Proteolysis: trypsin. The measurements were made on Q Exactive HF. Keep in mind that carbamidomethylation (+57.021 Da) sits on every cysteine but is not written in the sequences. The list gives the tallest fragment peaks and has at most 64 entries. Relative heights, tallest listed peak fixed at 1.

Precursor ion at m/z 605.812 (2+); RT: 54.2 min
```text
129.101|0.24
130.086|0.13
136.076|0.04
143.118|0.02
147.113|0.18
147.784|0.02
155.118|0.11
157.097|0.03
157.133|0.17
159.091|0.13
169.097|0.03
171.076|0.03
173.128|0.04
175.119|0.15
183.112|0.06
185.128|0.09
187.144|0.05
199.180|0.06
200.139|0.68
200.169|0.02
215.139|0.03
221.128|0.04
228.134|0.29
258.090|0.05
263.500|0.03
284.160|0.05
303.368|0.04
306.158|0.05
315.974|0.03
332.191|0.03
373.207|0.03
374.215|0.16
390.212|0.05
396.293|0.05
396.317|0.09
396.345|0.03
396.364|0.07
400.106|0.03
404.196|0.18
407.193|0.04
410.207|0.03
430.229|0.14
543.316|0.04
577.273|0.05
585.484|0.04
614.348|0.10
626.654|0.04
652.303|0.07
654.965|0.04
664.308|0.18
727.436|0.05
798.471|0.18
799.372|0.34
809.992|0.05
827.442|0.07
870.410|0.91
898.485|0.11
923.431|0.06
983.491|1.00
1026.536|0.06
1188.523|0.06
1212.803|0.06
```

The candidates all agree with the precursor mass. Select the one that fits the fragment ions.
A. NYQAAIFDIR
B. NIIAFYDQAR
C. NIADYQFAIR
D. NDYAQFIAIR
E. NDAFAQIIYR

B, which is NIIAFYDQAR. Matched b and y fragment ions: 3 for A, 7 for B, 4 for C, 2 for D and 1 for E.

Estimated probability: 99%
Annotated peaks:
175.12 y1
374.22 y3
652.30 y5
799.37 y6
870.41 y7
983.49 y8
228.13 b2
200.14 a2
157.13 int IA-CO
185.13 int IA
136.08 Y immonium